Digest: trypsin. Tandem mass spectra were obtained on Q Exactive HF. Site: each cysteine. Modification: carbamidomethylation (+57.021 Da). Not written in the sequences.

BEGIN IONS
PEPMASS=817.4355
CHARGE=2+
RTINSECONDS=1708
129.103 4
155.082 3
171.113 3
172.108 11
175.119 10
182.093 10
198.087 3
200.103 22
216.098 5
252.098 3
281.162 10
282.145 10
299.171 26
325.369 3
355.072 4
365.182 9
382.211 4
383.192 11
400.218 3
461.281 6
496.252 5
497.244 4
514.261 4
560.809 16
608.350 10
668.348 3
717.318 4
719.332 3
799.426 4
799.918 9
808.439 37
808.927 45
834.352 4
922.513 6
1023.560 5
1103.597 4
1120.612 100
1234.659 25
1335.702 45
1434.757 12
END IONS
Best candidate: QAVTNPTNTIFGSKR (confidence 99%)
Modified residues: none | Elemental formula: C70H116N22O23 | Monoisotopic mass: 1632.8584 Da | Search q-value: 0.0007 | Order not fixed by the main ion series: Q1-A2, N8-K14
What each peak is:
  171.11 AV internal
  172.11 a2
  175.12 y1
  182.09 b2-H2O
  198.09 TN-H2O internal
  200.10 b2
  216.10 TN internal
  281.16 b3-H2O
  282.15 b3-NH3
  299.17 b3
  382.21 b4-H2O
  383.19 b4-NH3
  400.22 b4
  496.25 b5-H2O
  514.26 b5
  560.81 y10++
  668.35 y12++
  808.44 precursor-H2O++
  808.93 precursor-NH3++
  922.51 y8
  1023.56 y9
  1120.61 y10
  1234.66 y11
  1335.70 y12